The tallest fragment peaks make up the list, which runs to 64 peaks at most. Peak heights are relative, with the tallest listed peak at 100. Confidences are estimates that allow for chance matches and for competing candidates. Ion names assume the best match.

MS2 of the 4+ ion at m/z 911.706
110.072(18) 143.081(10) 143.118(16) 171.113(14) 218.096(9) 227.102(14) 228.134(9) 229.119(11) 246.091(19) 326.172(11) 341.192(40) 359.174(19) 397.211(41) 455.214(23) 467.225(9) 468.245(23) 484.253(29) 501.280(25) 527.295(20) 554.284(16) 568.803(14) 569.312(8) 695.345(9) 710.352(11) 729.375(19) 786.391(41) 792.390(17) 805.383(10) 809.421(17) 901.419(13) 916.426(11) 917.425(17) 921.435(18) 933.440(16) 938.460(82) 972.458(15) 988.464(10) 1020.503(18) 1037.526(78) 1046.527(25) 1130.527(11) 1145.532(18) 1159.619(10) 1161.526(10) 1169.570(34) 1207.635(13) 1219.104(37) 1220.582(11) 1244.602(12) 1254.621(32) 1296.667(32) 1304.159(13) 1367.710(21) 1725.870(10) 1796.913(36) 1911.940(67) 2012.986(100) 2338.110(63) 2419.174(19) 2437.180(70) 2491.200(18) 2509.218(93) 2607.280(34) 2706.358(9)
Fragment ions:
y3: 341.192
y5: 527.295
y7: 805.383
y8: 933.440
y8++: 467.225
y9: 1046.527
y10: 1159.619
y11: 1296.667
y12: 1367.710
y15: 1725.870
y16: 1796.913
y17: 1911.940
y18: 2012.986
y21: 2338.110
y21++: 1169.570
y22: 2437.180
y22++: 1219.104
y23++: 1254.621
y24: 2607.280
y24++: 1304.159
y25: 2706.358
b2: 143.081
b5: 484.253
b7: 710.352
b8: 809.421
b9: 938.460
b10: 1037.526
b12: 1207.635
y8-NH3: 916.426
y22-H2O: 2419.174
y23-NH3: 2491.200
b8-NH3: 792.390
b9-NH3: 921.435
b10-NH3: 1020.503
int VA-CO: 143.118
int VA: 171.113
int NM-CO: 218.096
int PE: 227.102
int LN: 228.134
int EV: 229.119
int NM: 246.091
int PEV: 326.172
int NML: 359.174
int PEVE: 455.214
int PEVEV: 554.284
imm. H: 110.072
Leading candidate: AALNNPEVEVVAVN[-17.0265]DLTDANMLAHLLQYDSVHGK (prob. 70%)
Measured neutral mass: 3642.795 Da

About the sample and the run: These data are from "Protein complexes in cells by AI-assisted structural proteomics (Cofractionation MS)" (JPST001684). The sample derives from Bacillus subtilis subsp. subtilis str. 168. Conditions of this sample: strain: 168. Enzyme: trypsin. Instrument used: Q Exactive.